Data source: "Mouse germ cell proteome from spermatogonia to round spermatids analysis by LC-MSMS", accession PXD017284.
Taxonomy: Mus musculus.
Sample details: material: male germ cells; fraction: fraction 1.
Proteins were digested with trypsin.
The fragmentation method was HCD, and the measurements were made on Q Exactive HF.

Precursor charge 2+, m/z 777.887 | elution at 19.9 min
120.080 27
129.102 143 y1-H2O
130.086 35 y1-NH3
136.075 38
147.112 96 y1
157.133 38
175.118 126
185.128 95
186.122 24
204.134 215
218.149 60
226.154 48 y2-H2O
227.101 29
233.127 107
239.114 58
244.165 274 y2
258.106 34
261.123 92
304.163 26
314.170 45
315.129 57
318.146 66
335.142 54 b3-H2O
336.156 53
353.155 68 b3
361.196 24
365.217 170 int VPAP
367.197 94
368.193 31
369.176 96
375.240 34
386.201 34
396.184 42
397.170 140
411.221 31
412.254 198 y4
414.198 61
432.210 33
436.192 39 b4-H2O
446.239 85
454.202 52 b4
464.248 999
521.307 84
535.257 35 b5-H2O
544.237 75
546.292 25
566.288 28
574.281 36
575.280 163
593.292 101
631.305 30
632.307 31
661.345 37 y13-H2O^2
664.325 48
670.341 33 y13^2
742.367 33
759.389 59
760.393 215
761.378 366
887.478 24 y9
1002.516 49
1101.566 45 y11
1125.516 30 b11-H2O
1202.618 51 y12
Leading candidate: SQHTVDTTSSVPAPK
Match confidence: 99%
Elemental formula: C65H107N19O25 | Calculated mass: 1553.7686 Da | Bonds covered: 7 of 14 | Protein match: Ubiquitin-associated protein 2 (Ubap2, Q91VX2) | Species: Mus musculus